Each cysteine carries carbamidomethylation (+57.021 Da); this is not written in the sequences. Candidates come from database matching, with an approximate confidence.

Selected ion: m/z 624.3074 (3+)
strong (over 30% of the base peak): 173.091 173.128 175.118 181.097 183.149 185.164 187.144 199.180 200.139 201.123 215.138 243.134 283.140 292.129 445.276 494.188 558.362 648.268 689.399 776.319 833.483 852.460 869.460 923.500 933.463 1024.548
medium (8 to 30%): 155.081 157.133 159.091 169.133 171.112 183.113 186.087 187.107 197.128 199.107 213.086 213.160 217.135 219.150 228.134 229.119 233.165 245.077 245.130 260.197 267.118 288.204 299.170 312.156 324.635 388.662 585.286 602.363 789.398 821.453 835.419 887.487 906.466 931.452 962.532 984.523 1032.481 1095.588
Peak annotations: 260.197 (y2 +LK), 445.276 (y4 +GQ), 558.362 (y5 +I), 689.399 (y6 +M), 852.460 (y7 +Y), 923.500 (y8 +A), 1024.548 (y9 +T), 1095.588 (y10 +A), 292.129 (b2 +YQ), 494.188 (b4 +SD), 648.268 (b6 +PG), 776.319 (b7 +Q), 906.466 (y8-NH3), 283.140 (PGQ internal), 299.170 (IGQ internal)
Top candidate: YQSDPGQATAYMIGQLK
How sure: 0.99
Could also be: -
Molecular formula: C82H127N21O27S | Error: +3.9 ppm | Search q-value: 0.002 | Order not shown by the fragments: Y1-Q2, S3-D4, P5-G6, G14-Q15, L16-K17

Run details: Recorded for this sample: organism: Meandrina meandrites; material: coral nubbin (tissue with skeleton). The sample was digested using trypsin. The mass spectrometer used for acquisition was Orbitrap Fusion Lumos.